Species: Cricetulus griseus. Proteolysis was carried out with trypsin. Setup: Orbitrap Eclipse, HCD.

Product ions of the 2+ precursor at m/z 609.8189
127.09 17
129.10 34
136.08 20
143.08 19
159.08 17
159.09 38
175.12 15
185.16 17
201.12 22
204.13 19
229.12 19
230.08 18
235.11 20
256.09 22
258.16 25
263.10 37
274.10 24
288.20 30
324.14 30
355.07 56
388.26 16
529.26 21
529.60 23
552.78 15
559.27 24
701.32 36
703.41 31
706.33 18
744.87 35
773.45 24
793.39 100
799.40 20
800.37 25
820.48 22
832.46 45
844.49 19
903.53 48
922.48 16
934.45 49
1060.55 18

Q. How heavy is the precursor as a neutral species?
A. First m/z − 1.00728, then × 2: 1217.623 Da.

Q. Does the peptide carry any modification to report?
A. No, none.

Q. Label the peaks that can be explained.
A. 129.10 y1-H2O | 159.08 b2 | 204.13 y2 | 256.09 b3-H2O | 274.10 b3 | 388.26 y4 | 703.41 y7 | 832.46 y8

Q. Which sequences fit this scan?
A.
1) GTDLEALMAIGK [99%]